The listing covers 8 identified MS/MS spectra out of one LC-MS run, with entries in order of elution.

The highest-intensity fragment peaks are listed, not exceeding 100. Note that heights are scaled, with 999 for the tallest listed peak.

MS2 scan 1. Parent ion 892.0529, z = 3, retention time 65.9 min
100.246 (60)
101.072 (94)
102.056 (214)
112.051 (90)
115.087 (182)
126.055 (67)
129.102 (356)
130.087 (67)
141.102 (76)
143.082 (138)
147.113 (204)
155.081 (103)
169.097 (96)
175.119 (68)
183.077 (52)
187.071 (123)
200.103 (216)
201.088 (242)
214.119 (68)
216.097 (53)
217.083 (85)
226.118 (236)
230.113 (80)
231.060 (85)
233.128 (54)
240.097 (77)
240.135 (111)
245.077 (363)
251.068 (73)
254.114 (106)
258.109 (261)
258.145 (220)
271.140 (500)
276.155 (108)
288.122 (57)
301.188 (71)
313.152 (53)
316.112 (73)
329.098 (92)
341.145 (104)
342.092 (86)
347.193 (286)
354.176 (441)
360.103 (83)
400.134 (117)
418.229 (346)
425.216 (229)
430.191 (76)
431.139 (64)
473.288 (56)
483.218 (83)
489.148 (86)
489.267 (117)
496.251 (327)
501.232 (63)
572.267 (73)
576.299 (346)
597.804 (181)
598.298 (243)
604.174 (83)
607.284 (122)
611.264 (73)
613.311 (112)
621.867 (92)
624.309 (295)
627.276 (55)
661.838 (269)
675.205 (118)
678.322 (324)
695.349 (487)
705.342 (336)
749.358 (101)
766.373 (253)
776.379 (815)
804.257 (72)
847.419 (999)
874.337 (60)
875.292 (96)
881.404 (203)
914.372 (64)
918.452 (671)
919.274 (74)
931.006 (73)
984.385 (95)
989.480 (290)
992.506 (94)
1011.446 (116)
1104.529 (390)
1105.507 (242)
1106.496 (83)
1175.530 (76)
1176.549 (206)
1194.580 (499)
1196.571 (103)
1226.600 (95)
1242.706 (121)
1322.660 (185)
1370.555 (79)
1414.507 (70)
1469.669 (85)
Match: QAAPQQAADEEDDEADAAAAESAAAEK isolated at M+1
ID confidence: 99%
Other candidates: none
Modifications: none | Cleavages seen: 19 of 26
Fragment annotation:
m/z 147.11: y1
m/z 276.16: y2
m/z 347.19: y3
m/z 418.23: y4
m/z 489.27: y5
m/z 576.30: y6
m/z 705.34: y7
m/z 776.38: y8
m/z 847.42: y9
m/z 918.45: y10
m/z 989.48: y11
m/z 1104.53: y12
m/z 200.10: b2
m/z 271.14: b3
m/z 496.25: b5
m/z 624.31: b6
m/z 695.35: b7
m/z 766.37: b8
m/z 881.40: b9
m/z 129.10: y1-H2O
m/z 130.09: y1-NH3
m/z 258.15: y2-H2O
m/z 183.08: b2-NH3
m/z 254.11: b3-NH3
m/z 607.28: b6-NH3
m/z 678.32: b7-NH3
m/z 749.36: b8-NH3
m/z 101.07: a1
m/z 115.09: internal AA-CO
m/z 141.10: internal AP-CO
m/z 143.08: internal AA
m/z 169.10: internal AP
m/z 187.07: internal AD
m/z 201.09: internal EA
m/z 214.12: internal AAA
m/z 217.08: internal ES
m/z 226.12: internal PQ
m/z 230.11: internal SAA
m/z 231.06: internal DD
m/z 240.14: internal AAP
m/z 245.08: internal DE
m/z 258.11: internal AAD
m/z 288.12: internal AES
m/z 316.11: internal ADE
m/z 342.09: internal EDD-H2O
m/z 354.18: internal PQQ
m/z 360.10: internal EDD
m/z 425.22: internal APQQ
m/z 431.14: internal DDEA
m/z 489.15: internal DEED
m/z 102.06: immonium E

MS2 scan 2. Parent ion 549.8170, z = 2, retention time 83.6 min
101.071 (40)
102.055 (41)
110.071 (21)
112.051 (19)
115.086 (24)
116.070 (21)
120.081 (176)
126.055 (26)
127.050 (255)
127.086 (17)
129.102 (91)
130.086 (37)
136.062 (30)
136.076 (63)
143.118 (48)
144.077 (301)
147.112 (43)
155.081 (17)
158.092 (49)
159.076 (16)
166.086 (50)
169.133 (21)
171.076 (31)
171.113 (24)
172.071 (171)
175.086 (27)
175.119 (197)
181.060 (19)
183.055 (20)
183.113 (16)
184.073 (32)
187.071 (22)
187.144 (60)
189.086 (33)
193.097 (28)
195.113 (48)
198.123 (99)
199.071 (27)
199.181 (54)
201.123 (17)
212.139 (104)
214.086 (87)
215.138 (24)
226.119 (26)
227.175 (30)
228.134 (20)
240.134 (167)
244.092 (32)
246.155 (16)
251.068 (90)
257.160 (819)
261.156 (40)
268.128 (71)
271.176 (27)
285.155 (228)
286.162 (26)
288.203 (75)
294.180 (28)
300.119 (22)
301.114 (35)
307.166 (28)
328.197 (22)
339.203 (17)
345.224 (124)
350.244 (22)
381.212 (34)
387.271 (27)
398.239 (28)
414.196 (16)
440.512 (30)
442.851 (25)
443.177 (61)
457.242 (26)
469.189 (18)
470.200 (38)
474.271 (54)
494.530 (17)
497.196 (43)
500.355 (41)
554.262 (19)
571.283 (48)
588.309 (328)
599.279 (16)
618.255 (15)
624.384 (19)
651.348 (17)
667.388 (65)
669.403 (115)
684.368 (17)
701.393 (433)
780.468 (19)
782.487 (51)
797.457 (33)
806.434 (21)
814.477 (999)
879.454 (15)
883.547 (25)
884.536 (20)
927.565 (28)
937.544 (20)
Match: [Carbamidomethyl]-NILLNEGIR
ID confidence: 85%
Other candidates: none
Modifications: carbamidomethylation on the N-terminus | Cleavages seen: 8 of 8
Fragment annotation:
m/z 175.12: y1
m/z 288.20: y2
m/z 345.22: y3
m/z 474.27: y4
m/z 588.31: y5
m/z 701.39: y6
m/z 814.48: y7
m/z 927.57: y8
m/z 172.07: b1
m/z 285.16: b2
m/z 398.24: b3
m/z 158.09: y1-NH3
m/z 271.18: y2-NH3
m/z 328.20: y3-NH3
m/z 457.24: y4-NH3
m/z 571.28: y5-NH3
m/z 684.37: y6-NH3
m/z 797.46: y7-NH3
m/z 268.13: b2-NH3
m/z 381.21: b3-NH3
m/z 144.08: a1
m/z 257.16: a2
m/z 143.12: internal GI-CO
m/z 159.08: internal EG-CO
m/z 171.11: internal GI
m/z 187.07: internal EG
m/z 199.18: internal IL-CO
m/z 227.18: internal IL
m/z 228.13: internal LN
m/z 244.09: internal NE
m/z 301.11: internal NEG
m/z 414.20: internal LNEG
m/z 102.06: immonium E

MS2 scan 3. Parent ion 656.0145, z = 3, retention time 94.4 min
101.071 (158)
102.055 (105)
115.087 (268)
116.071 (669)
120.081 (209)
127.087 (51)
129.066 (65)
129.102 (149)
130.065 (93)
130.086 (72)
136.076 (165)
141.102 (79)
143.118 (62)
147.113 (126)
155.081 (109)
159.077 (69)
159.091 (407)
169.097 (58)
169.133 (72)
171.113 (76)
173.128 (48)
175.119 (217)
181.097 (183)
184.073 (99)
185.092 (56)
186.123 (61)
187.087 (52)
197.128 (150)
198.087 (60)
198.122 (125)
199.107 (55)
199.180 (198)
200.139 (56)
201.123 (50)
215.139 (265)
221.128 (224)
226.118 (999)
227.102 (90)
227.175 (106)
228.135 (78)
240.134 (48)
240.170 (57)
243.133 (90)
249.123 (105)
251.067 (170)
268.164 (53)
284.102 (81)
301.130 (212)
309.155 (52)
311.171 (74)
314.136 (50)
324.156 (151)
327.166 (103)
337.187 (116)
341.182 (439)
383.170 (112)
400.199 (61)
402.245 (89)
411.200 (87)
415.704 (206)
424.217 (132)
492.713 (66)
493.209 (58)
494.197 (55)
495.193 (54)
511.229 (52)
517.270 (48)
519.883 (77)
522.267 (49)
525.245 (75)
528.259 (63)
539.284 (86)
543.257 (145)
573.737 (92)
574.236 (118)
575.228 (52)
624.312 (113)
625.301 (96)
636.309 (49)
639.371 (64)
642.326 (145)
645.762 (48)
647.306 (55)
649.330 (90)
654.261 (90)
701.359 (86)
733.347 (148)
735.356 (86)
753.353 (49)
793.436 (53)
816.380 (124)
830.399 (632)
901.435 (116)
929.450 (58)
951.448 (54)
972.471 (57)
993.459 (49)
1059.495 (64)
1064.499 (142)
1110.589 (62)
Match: LLSEPVPGISAAPSEDNLR isolated at M+1
ID confidence: 99%
Other candidates: none
Modifications: none | Cleavages seen: 11 of 18
Fragment annotation:
m/z 175.12: y1
m/z 402.25: y3
m/z 517.27: y4
m/z 733.35: y6
m/z 830.40: y7
m/z 415.70: y7++
m/z 901.44: y8
m/z 972.47: y9
m/z 1059.50: y10
m/z 227.18: b2
m/z 639.37: b6
m/z 793.44: b8
m/z 199.18: a2
m/z 102.06: immonium E

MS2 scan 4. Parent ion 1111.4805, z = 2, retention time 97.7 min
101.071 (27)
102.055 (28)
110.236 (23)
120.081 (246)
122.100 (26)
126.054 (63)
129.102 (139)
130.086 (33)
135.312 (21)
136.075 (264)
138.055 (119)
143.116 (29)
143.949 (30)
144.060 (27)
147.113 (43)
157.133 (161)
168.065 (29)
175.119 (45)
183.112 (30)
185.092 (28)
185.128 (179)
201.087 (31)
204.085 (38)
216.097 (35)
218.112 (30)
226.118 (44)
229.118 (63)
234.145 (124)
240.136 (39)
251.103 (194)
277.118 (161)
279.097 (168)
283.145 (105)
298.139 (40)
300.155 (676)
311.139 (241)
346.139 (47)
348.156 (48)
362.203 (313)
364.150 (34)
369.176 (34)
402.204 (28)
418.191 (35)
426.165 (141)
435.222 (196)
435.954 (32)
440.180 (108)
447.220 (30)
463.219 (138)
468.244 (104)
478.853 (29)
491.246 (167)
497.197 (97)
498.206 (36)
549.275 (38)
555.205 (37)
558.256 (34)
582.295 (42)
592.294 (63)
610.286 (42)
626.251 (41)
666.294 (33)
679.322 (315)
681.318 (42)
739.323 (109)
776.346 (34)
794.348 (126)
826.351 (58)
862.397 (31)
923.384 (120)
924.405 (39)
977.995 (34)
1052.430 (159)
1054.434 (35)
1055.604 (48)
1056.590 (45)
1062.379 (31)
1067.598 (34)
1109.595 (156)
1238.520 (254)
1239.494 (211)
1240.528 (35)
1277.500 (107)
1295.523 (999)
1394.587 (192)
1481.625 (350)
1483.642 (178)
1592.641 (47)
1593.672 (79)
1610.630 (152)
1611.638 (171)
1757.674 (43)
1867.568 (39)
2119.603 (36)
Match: ALDYFESVGGEEEDSTEGASK isolated at M+2
ID confidence: 99%
Other candidates: none
Modifications: none | Cleavages seen: 16 of 20
Fragment annotation:
m/z 147.11: y1
m/z 234.15: y2
m/z 362.20: y4
m/z 491.25: y5
m/z 592.29: y6
m/z 679.32: y7
m/z 794.35: y8
m/z 923.38: y9
m/z 1052.43: y10
m/z 1295.52: y13
m/z 1394.59: y14
m/z 1481.63: y15
m/z 185.13: b2
m/z 300.16: b3
m/z 463.22: b4
m/z 610.29: b5
m/z 739.32: b6
m/z 826.35: b7
m/z 129.10: y1-H2O
m/z 130.09: y1-NH3
m/z 776.35: y8-H2O
m/z 1277.50: y13-H2O
m/z 1592.64: y16-H2O
m/z 1610.63: b15-H2O
m/z 157.13: a2
m/z 435.22: a4
m/z 582.30: a5
m/z 216.10: internal GAS
m/z 229.12: internal LD
m/z 251.10: internal DY-CO
m/z 277.12: internal FE
m/z 279.10: internal DY
m/z 283.15: internal YF-CO
m/z 311.14: internal YF
m/z 346.14: internal FES-H2O
m/z 364.15: internal FES
m/z 426.17: internal DYF
m/z 440.18: internal YFE
m/z 555.21: internal DYFE
m/z 102.06: immonium E
m/z 120.08: immonium F
m/z 136.08: immonium Y
m/z 1611.64: b15-H2O M+1

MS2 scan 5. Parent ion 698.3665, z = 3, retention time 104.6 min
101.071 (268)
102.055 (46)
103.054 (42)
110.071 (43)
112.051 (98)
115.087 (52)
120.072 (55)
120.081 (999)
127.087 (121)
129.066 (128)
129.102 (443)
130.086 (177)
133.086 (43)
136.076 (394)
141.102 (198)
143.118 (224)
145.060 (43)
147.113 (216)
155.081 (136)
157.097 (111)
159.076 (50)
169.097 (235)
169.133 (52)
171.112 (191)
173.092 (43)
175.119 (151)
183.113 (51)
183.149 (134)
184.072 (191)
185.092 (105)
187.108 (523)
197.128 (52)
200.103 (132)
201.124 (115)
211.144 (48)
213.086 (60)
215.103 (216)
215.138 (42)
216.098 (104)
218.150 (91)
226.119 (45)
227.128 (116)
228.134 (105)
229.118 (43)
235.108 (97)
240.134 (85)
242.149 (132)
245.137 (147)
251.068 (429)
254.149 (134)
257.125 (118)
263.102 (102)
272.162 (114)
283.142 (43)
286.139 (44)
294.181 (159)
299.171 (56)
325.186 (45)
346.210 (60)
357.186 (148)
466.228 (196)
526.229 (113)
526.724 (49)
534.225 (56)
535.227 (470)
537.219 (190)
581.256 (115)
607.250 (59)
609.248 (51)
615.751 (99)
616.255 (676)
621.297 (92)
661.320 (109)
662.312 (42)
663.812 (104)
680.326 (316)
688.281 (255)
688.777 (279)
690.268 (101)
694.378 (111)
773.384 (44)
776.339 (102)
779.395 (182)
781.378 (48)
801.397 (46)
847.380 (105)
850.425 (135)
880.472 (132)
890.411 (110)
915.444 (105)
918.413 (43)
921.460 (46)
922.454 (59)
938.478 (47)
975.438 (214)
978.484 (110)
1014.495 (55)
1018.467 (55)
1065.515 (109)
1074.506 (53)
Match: VATIGAQAPAFSGAAVVDGDFK isolated at M+1
ID confidence: 99%
Other candidates: none
Modifications: none | Cleavages seen: 13 of 21
Fragment annotation:
m/z 147.11: y1
m/z 294.18: y2
m/z 466.23: y4
m/z 581.26: y5
m/z 680.33: y6
m/z 779.40: y7
m/z 850.43: y8
m/z 921.46: y9
m/z 978.48: y10
m/z 1065.52: y11
m/z 171.11: b2
m/z 272.16: b3
m/z 880.47: b10
m/z 129.10: y1-H2O
m/z 130.09: y1-NH3
m/z 662.31: y6-H2O
m/z 781.38: y16-H2O++
m/z 254.15: b3-H2O
m/z 694.38: b8-H2O
m/z 143.12: a2
m/z 200.10: internal GAA
m/z 216.10: internal SGA
m/z 240.13: internal APA
m/z 242.15: internal IGA
m/z 257.13: internal GAQ
m/z 299.17: internal GAAV
m/z 101.07: immonium Q
m/z 120.08: immonium F

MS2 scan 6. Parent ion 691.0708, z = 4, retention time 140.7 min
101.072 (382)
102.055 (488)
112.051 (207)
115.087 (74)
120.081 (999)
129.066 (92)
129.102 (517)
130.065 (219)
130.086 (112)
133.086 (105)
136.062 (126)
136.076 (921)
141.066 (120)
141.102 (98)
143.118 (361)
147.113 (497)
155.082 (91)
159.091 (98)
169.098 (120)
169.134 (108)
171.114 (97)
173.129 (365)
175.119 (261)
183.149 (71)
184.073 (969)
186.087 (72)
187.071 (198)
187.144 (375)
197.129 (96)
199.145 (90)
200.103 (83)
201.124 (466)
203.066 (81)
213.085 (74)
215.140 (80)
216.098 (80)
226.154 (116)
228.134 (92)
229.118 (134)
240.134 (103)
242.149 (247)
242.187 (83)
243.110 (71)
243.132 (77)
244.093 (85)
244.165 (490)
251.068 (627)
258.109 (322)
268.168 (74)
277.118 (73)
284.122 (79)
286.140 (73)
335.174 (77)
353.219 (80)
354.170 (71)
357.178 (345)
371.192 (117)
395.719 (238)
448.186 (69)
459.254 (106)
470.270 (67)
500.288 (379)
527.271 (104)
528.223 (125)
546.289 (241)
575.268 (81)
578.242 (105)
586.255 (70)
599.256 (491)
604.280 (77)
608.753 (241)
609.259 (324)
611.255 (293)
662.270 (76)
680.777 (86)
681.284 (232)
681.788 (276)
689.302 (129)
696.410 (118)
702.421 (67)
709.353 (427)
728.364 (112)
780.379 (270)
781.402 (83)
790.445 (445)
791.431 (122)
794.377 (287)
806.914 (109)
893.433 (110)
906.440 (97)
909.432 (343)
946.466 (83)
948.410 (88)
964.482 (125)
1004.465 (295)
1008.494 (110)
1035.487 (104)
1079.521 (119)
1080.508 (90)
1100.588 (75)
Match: AGLDFGNDTGM[Oxidation]GELQEVVEAYSSGAPK isolated at M+3
ID confidence: 90%
Other candidates: none
Modifications: oxidation on M11 | Cleavages seen: 12 of 26
Fragment annotation:
m/z 147.11: y1
m/z 244.17: y2
m/z 459.25: y5
m/z 546.29: y6
m/z 709.35: y7
m/z 780.38: y8
m/z 909.43: y9
m/z 1008.49: y10
m/z 129.07: b2
m/z 242.15: b3
m/z 357.18: b4
m/z 948.41: b10
m/z 129.10: y1-H2O
m/z 130.09: y1-NH3
m/z 226.15: y2-H2O
m/z 101.07: a2
m/z 216.10: internal SGA
m/z 286.14: internal GLD
m/z 371.19: internal ELQ
m/z 102.06: immonium E
m/z 120.08: immonium F
m/z 136.08: immonium Y

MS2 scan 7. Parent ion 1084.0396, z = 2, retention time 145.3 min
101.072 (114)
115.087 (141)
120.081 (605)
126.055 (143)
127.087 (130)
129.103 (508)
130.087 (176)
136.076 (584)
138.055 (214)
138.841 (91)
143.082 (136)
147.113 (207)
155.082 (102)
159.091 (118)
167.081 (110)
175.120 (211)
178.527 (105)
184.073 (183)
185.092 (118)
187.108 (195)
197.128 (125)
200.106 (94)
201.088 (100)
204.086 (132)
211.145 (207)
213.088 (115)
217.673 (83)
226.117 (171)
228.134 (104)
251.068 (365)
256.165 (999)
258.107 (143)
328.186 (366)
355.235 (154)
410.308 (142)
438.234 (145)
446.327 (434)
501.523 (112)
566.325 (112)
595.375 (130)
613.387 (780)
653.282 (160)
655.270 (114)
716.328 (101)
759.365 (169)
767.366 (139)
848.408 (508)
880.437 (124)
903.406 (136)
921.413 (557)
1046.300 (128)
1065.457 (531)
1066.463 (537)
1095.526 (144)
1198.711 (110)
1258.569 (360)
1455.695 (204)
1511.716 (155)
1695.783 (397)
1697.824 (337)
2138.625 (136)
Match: AALVDPSGPVYDTLLDDFEK isolated at M+2
ID confidence: 90%
Other candidates: none
Modifications: none | Cleavages seen: 9 of 19
Fragment annotation:
m/z 147.11: y1
m/z 653.28: y5
m/z 1095.53: y9
m/z 1258.57: y10
m/z 1511.72: y13
m/z 1695.78: y15
m/z 848.41: y15++
m/z 143.08: b2
m/z 256.17: b3
m/z 355.24: b4
m/z 129.10: y1-H2O
m/z 130.09: y1-NH3
m/z 115.09: a2
m/z 328.19: internal LVD
m/z 438.23: internal PSGPV
m/z 120.08: immonium F
m/z 136.08: immonium Y

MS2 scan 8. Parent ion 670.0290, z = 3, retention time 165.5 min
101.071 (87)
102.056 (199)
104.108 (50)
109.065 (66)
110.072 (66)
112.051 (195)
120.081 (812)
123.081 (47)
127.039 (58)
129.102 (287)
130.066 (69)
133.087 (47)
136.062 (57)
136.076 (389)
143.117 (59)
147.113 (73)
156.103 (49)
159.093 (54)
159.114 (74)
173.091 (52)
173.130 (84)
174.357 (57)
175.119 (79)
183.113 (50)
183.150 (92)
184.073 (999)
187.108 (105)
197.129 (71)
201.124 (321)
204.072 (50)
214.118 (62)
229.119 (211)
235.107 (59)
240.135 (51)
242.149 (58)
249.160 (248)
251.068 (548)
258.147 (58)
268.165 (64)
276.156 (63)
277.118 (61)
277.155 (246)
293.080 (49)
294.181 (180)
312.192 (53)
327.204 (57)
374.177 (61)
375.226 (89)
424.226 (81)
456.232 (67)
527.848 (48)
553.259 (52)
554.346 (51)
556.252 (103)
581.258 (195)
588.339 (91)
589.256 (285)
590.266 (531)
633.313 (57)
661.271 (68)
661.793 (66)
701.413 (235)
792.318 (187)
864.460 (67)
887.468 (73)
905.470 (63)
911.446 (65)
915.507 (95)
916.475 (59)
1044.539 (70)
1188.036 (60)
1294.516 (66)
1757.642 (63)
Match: LYFEPLTVEDVLNVVEK isolated at M+1
ID confidence: 99%
Other candidates: none
Modifications: none | Cleavages seen: 11 of 16
Fragment annotation:
m/z 147.11: y1
m/z 276.16: y2
m/z 375.23: y3
m/z 588.34: y5
m/z 701.41: y6
m/z 915.51: y8
m/z 1044.54: y9
m/z 277.16: b2
m/z 424.23: b3
m/z 553.26: b4
m/z 864.46: b7
m/z 129.10: y1-H2O
m/z 258.15: y2-H2O
m/z 130.07: y2-NH3++
m/z 249.16: a2
m/z 294.18: internal PLT-H2O
m/z 312.19: internal PLT
m/z 327.20: internal VLN
m/z 102.06: immonium E
m/z 120.08: immonium F
m/z 136.08: immonium Y

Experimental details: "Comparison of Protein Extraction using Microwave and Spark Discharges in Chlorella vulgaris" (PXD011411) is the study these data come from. Organism of origin: Chlorella vulgaris. Pellets bead-homogenised in TRIS/NaCl/TCEP buffer with CHAPS rinse; acetone precipitation, TCEP reduction, iodoacetamide alkylation, trypsin digestion, C18 stage-tip desalting; nano-LC reversed-phase C18 245 min gradient on Q Exactive, DDA Top10 HCD, label-free. Recorded for this sample: material: whole cells; treatment: spark discharge; extract: pellet; time: directly processed. Proteolytic enzyme: trypsin. Acquisition details: instrument Q Exactive, fragmentation HCD.